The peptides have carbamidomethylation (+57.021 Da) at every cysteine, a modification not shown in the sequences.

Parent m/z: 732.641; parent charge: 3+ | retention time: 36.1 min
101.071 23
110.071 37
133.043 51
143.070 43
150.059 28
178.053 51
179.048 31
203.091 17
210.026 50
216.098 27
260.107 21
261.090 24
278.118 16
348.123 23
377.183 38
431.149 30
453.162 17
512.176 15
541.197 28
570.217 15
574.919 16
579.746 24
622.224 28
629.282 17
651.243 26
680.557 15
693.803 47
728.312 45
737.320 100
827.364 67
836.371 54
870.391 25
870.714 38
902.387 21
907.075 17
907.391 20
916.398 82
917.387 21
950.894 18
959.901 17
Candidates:
* SRMPICEHM[+15.9949]VESPTCSQM (favoured)
* SRM[+15.9949]PICEHMVESPTCSQM (outside chance)
Source protein: Serine protease inhibitor Kazal-type 4 (SPINK4, O60575)
Location: 32-49
Taxon: Homo sapiens
Measured neutral mass: 2194.901 Da
Fragment annotation, taking the likeliest candidate: 101.071 (imm. Q); 110.071 (imm. H); 133.043 (imm. C(cam)); 150.059 (y1); 216.098 (SQ internal); 260.107 (y2-H2O); 261.090 (y2-NH3); 278.118 (y2); 348.123 (y3-NH3); 579.746 (b9++); 629.282 (b10++); 693.803 (b11++); 737.320 (b12++); 827.364 (b14-H2O++); 836.371 (b14++); 950.894 (b16-H2O++); 959.901 (b16++)

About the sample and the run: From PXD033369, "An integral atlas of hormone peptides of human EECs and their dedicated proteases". Sample source (organism): Homo sapiens. Experimental condition: genotype: wild type. The spectra come from peptides that were not subjected to protease digestion. Data were collected on Orbitrap Exploris 480.